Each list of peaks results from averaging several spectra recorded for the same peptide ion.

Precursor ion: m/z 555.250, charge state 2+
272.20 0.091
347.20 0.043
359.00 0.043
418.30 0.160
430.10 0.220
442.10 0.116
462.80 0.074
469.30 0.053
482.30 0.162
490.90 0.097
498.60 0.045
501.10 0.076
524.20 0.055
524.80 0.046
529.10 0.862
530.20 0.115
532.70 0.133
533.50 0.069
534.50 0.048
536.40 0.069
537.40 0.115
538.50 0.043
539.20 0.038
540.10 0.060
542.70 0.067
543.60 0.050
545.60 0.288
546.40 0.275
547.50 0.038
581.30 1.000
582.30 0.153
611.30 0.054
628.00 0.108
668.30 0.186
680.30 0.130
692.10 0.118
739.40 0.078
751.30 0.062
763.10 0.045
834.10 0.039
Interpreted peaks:
y3 347.20
b3 359.00
y4 418.30
b4 430.10
b5 529.10
b5 M+1 530.20
y5 581.30
y5 M+1 582.30
y6 680.30
b6 692.10
y7 751.30
b7 763.10
b8 834.10
Plausible peptides:
#1 C[+39.9949]SQAVYAAEK - 0.99
Calculated monoisotopic mass: 1108.4859 Da | Explained intensity: 54% | Bond coverage: 6 of 9 | Taxon: Rattus norvegicus | Stretches of unproven order: C1-Q3, E9-K10

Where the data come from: The sample under study is from Rattus norvegicus. For these spectra the fragmentation method was CID. Expect fragment mass errors of up to 0.5 m/z.